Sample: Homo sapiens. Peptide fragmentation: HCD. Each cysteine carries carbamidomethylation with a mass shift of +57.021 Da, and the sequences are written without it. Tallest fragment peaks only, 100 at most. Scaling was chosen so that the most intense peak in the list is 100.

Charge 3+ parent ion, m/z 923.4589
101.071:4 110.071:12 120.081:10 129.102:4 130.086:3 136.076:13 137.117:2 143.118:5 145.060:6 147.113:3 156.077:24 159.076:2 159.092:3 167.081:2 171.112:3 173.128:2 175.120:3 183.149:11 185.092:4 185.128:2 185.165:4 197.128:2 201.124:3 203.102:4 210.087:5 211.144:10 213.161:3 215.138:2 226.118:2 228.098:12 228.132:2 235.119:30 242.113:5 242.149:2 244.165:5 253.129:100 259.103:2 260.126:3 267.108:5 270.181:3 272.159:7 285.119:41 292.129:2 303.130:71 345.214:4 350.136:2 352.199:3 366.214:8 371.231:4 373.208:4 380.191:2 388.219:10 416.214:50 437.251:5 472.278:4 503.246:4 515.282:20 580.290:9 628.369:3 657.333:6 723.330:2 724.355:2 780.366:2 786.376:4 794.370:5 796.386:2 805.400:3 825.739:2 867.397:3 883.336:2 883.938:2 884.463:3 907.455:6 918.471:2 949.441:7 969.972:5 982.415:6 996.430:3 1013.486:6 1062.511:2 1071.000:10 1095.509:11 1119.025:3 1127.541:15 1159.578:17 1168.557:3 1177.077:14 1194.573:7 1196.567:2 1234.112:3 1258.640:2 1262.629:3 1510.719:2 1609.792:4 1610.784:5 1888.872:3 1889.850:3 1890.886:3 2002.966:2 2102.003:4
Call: (+43.01)-TTGIVLDSGDGVTHNVPIYEGYALPH
Confidence: 99%
Modified residues: carbamylation on the N-terminus; Molecular formula: C123H186N32O41; Calculated monoisotopic mass: 2767.3453 Da; Mass error: +3.4 ppm; Matched intensity: 78%; Cleavages seen: 18 of 25; Neutral mass: 2767.355 Da; Order not shown by the fragments: T2-G3, G9-D10, G11-V12, T13-N15, P17-I18, G21-Y22
Identified fragments:
- 110.071: Imm-H
- 136.076: Imm-Y
- 143.118: internal GI-CO
- 145.060: b1
- 156.077: y1
- 159.076: internal TG
- 171.112: internal GI
- 173.128: internal VT-CO
- 183.149: internal PI-CO
- 185.128: internal AL
- 185.165: internal IV-CO
- 197.128: internal VP
- 201.124: internal VT
- 211.144: internal PI
- 213.161: internal IV
- 228.098: b2-H2O
- 235.119: y2-H2O
- 253.129: y2
- 270.181: internal GIV
- 272.159: internal TGI
- 285.119: b3-H2O
- 292.129: internal GYA
- 303.130: b3
- 350.136: internal YEG
- 366.214: y3
- 371.231: internal TGIV
- 388.219: a4
- 416.214: b4
- 437.251: y4
- 503.246: internal PIYE
- 515.282: b5
- 580.290: y10++
- 628.369: b6
- 657.333: y6
- 723.330: internal PIYEGY
- 786.376: y7
- 796.386: b16-H2O++
- 805.400: b16++
- 883.938: y16++
- 949.441: y8
- 969.972: y18++
- 1013.486: y19++
- 1071.000: y20++
- 1119.025: y21-NH3++
- 1127.541: y21++
- 1159.578: y10
- 1168.557: y22-NH3++
- 1177.077: y22++
- 1258.640: y11
- 1510.719: b15
- 1609.792: b16
- 1610.784: y14